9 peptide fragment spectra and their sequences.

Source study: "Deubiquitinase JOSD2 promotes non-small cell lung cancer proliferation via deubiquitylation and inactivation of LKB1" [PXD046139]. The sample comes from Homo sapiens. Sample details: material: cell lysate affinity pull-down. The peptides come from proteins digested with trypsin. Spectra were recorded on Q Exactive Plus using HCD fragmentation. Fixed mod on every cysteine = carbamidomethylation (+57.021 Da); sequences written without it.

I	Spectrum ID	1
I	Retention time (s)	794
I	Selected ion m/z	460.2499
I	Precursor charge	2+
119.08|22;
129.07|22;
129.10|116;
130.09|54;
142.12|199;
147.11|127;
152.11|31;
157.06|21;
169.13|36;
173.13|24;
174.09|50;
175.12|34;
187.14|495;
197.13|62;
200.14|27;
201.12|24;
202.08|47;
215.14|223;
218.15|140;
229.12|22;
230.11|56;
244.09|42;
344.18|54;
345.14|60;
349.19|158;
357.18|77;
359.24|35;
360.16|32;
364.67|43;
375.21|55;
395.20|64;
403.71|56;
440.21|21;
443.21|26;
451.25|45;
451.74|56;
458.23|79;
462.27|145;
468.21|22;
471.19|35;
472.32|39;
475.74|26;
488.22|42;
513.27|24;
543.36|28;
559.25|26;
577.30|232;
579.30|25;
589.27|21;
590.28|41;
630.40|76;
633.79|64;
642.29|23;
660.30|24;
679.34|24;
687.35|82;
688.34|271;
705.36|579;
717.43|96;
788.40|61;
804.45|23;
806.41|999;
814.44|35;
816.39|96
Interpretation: ITQDLMAK - almost certain, 99%
Molecular formula: C39H70N10O13S
Share of listed intensity explained: 75%
Taxon: Homo sapiens
Marked peaks:
129.10: y1-H2O
130.09: y1-NH3
147.11: y1
187.14: a2
197.13: b2-H2O
200.14: y2-H2O
201.12: y2-NH3
215.14: b2
218.15: y2
229.12: int. DL
230.11: int. TQ
244.09: int. QD
344.18: y6-H2O^2+
345.14: int. TQD
349.19: y3
357.18: int. QDL
360.16: int. DLM
395.20: y7-NH3^2+
403.71: y7^2+
440.21: b4-H2O
451.25: prec-H2O^2+
458.23: b4
462.27: y4
488.22: int. QDLM
577.30: y5
687.35: y6-H2O
688.34: y6-NH3
705.36: y6
788.40: y7-H2O
806.41: y7

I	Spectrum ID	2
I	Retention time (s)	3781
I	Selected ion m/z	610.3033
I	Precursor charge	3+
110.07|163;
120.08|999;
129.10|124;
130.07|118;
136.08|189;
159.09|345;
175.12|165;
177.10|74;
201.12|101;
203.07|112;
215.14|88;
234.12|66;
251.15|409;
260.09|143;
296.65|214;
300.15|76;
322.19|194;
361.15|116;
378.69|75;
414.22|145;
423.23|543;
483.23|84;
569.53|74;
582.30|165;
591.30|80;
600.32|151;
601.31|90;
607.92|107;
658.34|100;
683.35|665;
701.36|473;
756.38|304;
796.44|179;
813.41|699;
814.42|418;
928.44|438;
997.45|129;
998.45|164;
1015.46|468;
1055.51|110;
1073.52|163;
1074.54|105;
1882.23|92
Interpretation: LHYSVTLSDGFWTFR - almost certain, 99%
Molecular formula: C87H121N21O23
Share of listed intensity explained: 83%
Taxon: Homo sapiens
Marked peaks:
110.07: immonium H
120.08: immonium F
136.08: immonium Y
159.09: immonium W
175.12: y1
201.12: int. VT
203.07: int. SD
251.15: b2
260.09: int. SDG
296.65: y4-NH3^2+
322.19: y2
378.69: y5^2+
414.22: b3
423.23: y3
483.23: b4-H2O
582.30: b5-H2O
591.30: y4-H2O
600.32: b5
683.35: b6-H2O
701.36: b6
756.38: y5
796.44: b7-H2O
813.41: y6
928.44: y7
997.45: y8-H2O
998.45: y8-NH3
1015.46: y8
1055.51: b10-H2O
1073.52: b10

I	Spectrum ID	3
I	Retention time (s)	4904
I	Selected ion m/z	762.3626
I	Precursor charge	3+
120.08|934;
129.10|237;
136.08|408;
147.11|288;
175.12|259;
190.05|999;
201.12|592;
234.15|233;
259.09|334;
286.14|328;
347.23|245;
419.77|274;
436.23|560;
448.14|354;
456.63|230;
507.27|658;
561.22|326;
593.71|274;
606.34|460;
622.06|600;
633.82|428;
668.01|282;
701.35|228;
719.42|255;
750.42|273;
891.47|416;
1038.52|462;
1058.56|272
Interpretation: (ac)-M(ox)EELSSVGEQVFAAECILSK - highly likely, 90%
Molecular formula: C97H157N23O36S2
Share of listed intensity explained: 43%
Taxon: Homo sapiens
Marked peaks:
120.08: immonium F
129.10: y1-H2O
147.11: y1
190.05: b1
234.15: y2
286.14: int. VGE
347.23: y3
448.14: b3
561.22: b4
891.47: y8
1038.52: y9

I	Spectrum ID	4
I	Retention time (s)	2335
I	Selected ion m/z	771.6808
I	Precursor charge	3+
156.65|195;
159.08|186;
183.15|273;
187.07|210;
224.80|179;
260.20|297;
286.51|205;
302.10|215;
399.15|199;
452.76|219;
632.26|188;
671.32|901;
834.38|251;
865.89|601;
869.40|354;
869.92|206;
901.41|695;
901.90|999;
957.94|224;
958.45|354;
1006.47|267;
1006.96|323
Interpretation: GEDPLAGDQNDHDM(ox)DSIAGVLK - highly likely, 90%
Molecular formula: C94H149N27O39S
Share of listed intensity explained: 73%
Taxon: Homo sapiens
Marked peaks:
159.08: a2
187.07: b2
260.20: y2
302.10: b3
399.15: b4
671.32: y19^3+
865.89: y16^2+
869.40: y17-CH4SO^2+
901.41: y17^2+
901.90: y17^2+ isotope
957.94: y18^2+
958.45: y18^2+ isotope
1006.47: y19^2+

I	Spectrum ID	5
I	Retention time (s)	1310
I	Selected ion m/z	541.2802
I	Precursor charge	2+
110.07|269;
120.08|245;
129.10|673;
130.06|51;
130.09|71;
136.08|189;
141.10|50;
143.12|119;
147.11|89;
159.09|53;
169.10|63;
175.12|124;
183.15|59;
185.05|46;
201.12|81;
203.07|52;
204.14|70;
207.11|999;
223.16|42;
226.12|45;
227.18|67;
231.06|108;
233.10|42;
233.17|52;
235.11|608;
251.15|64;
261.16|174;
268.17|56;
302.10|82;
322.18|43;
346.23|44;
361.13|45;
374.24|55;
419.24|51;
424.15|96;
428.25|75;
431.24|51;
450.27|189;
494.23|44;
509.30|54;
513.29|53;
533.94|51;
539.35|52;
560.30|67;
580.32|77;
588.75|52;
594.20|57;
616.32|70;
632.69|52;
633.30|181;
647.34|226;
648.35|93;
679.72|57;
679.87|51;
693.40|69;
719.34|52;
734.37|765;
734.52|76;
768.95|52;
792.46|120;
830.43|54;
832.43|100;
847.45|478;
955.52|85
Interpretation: SFISSGELNK - almost certain, 99%
Molecular formula: C47H76N12O17
Share of listed intensity explained: 55%
Taxon: Homo sapiens
Marked peaks:
120.08: immonium F
129.10: y1-H2O
130.09: y1-NH3
147.11: y1
201.12: int. IS
207.11: a2
235.11: b2
261.16: y2
361.13: int. SSGE
374.24: y3
560.30: y5
647.34: y6
734.37: y7
830.43: y8-NH3
847.45: y8

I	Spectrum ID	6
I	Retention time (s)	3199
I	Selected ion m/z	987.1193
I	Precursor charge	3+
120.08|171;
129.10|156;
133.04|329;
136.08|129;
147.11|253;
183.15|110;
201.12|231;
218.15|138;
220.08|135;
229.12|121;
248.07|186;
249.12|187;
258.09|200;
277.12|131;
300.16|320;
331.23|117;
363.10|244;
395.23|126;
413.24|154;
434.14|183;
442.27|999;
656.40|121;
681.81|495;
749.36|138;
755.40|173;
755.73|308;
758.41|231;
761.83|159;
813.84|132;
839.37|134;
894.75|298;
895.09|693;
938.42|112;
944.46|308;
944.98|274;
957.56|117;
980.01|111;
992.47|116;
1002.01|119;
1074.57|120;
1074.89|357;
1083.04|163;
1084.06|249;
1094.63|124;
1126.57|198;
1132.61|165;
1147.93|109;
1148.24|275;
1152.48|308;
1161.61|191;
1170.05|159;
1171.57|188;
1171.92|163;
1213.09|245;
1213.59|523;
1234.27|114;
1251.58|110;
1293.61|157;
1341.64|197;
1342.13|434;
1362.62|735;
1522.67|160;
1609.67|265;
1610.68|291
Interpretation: EVAISTFSSSNQVSCPLCDQCFPPTK - highly likely, 90%
Molecular formula: C125H195N33O44S3
Share of listed intensity explained: 38%
Taxon: Homo sapiens
Marked peaks:
120.08: immonium F
129.10: y1-H2O
133.04: immonium C(cam)
147.11: y1
201.12: a2
229.12: b2
300.16: b3
395.23: b4-H2O
413.24: b4
442.27: y4
681.81: y11^2+
749.36: y6
761.83: y12^2+
1152.48: y9
1251.58: b12
1362.62: y11
1522.67: y12
1609.67: y13
1610.68: y13 isotope

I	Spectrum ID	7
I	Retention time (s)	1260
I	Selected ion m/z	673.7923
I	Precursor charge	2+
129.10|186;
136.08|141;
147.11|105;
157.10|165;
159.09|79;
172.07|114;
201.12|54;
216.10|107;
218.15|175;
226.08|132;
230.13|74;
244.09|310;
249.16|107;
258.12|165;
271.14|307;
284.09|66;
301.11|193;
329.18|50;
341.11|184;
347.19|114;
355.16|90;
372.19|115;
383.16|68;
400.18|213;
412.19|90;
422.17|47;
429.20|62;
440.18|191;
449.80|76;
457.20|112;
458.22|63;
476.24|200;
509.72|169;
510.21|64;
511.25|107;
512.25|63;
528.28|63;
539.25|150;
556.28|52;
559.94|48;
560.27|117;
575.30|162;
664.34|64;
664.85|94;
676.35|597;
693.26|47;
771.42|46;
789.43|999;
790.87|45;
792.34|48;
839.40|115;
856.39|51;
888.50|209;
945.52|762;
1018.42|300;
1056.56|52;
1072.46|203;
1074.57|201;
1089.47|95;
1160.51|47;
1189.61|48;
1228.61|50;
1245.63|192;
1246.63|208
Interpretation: WAAPEVDECNR - highly likely, 90%
Molecular formula: C56H83N17O20S
Share of listed intensity explained: 11%
Taxon: Homo sapiens
Marked peaks:
159.09: immonium W
230.13: a2
258.12: b2
509.72: y8^2+
693.26: y5
792.34: y6
1018.42: y8
1089.47: y9
1160.51: y10

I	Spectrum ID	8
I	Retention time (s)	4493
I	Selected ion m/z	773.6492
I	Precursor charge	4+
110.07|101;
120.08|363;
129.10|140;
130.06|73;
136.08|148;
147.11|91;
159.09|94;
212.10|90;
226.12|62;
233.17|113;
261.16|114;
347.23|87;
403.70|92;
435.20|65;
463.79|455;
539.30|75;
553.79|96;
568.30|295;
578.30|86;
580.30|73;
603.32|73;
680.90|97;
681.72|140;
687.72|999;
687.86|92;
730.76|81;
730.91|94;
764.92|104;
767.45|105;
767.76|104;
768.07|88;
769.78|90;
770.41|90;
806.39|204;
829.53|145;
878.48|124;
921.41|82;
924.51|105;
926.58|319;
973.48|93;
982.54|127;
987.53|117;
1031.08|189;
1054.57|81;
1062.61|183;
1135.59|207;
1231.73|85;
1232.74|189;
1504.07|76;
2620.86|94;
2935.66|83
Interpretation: KGPAPELQGVEVALAPEELELDPMAMTQK - highly likely, 90%
Molecular formula: C135H223N33O45S2
Share of listed intensity explained: 16%
Taxon: Homo sapiens
Marked peaks:
129.10: y1-H2O
147.11: y1
403.70: y7^2+
553.79: b11^2+
578.30: y5
580.30: b6
603.32: b12^2+
730.91: b15^2+
806.39: y7
878.48: b9
921.41: y8

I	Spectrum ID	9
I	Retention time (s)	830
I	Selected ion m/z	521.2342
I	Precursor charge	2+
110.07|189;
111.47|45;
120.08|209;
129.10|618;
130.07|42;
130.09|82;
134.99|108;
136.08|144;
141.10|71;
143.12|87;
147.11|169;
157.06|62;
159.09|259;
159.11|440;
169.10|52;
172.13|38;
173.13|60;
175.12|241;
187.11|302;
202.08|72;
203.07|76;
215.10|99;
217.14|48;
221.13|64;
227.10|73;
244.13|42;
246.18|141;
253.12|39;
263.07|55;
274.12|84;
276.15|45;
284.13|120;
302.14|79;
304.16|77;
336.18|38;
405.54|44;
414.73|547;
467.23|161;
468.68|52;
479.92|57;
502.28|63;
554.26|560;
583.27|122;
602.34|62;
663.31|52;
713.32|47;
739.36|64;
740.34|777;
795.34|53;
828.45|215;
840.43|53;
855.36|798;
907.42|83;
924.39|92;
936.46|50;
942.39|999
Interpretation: VSDWSYER - almost certain, 99%
Molecular formula: C46H64N12O16
Share of listed intensity explained: 56%
Taxon: Homo sapiens
Marked peaks:
136.08: immonium Y
159.09: immonium W
159.11: a2
169.10: b2-H2O
175.12: y1
187.11: b2
203.07: int. SD
274.12: int. WS
284.13: b3-H2O
302.14: b3
304.16: y2
467.23: y3
554.26: y4
740.34: y5
855.36: y6
924.39: y7-H2O
942.39: y7